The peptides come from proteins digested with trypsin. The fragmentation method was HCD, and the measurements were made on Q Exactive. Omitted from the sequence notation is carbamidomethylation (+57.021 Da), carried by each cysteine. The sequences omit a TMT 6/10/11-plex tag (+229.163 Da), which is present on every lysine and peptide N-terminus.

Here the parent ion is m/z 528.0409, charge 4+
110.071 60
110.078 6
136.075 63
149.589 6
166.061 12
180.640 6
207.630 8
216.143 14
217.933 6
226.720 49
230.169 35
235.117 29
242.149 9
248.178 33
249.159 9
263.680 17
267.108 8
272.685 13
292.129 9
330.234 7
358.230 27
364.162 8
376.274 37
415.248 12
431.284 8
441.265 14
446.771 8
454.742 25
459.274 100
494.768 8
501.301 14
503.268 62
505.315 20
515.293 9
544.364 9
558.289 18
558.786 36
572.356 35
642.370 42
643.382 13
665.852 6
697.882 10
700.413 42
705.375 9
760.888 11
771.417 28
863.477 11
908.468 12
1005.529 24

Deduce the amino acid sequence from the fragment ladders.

The neutral mass of the precursor (m/z 528.0409, 4+) is 2108.134 Da.

The y ions, taken from the C-terminus, build up from water plus a proton (19.018):
y1 376.274: +357.256 = K(+229.16)
y2 505.315: +129.041 = E
y3 642.370: +137.055 = H
y4 771.417: +129.047 = E
y5 908.468: +137.051 = H
y6 1005.529: +97.061 = P
Taking the last y ion from MH+ leaves 1103.61 = residues not identified by this step

Reading the b ions from the N-terminus, with a proton (1.007) as the start:
b1 358.230: +357.223 = Q with the terminal +229.16
b2 459.274: +101.044 = T
b3 572.356: +113.082 = L/I
b4 700.413: +128.057 = Q
b5 863.477: +163.064 = Y

Across the two ladders, b 863.477 to the complement of y 1005.529: 241.14 = a gap (could be L/I + Q, in either order)

Result: QTLQY[241.14]PHEHEK, incomplete where a mass is shown. L = Leu or Ile.

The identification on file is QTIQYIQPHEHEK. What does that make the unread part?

IQ accounts for the 241.14 gap (calc. 241.143).
The whole peptide comes to 2108.142 Da, against 2108.134 measured.

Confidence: 0.99
Ion assignments: b2 459.274; imm Y 136.075; y6^2 503.268; imm H 110.071; y3 642.370; b4 700.413; y1 376.274; y7-NH3^2 558.786; tag ion 230.169; b3 572.356; int PH 235.117; y4 771.417; b1 358.230; y5^2 454.742; y6 1005.529; y2 505.315; y7-H2O^2 558.289; b2-H2O 441.265; y3 isotope 643.382; y5 908.468; b5 863.477; y10-NH3^2 760.888; a3 544.364; int IQ 242.149; y9^2 705.375; int QY 292.129; a2 431.284; int HE 267.108; int PHE 364.162; a1 330.234